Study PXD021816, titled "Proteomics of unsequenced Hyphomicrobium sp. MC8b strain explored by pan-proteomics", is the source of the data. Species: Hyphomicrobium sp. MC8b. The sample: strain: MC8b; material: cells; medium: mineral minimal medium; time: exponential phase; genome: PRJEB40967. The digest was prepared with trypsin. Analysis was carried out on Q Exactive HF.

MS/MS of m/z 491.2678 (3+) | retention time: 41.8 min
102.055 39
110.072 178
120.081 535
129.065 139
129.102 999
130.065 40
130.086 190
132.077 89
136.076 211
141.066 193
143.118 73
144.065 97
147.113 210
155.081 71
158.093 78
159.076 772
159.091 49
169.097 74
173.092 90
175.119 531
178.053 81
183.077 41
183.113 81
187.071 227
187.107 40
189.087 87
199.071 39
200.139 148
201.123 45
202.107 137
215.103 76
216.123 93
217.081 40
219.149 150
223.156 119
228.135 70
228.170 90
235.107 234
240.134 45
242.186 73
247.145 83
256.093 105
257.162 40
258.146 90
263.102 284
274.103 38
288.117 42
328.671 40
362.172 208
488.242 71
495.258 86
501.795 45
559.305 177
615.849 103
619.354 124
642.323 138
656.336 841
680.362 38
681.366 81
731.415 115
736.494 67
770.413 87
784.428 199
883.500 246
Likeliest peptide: GAVDFVVKPASPER
Certainty: 99%
Next best: none
Mods: none | Precursor mass error: -1.0 ppm | Explained intensity: 32% | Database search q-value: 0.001
Interpreted peaks: 656.336 is y6 | 120.081 is imm(F) | 175.119 is y1 | 883.500 is y8 | 362.172 is internal VDF | 784.428 is y7 | 200.139 is a3 | 129.065 is b2 | 158.093 is y1-NH3 | 488.242 is y4 | 228.135 is b3 | 328.671 is y6 2+ | 102.055 is imm(E)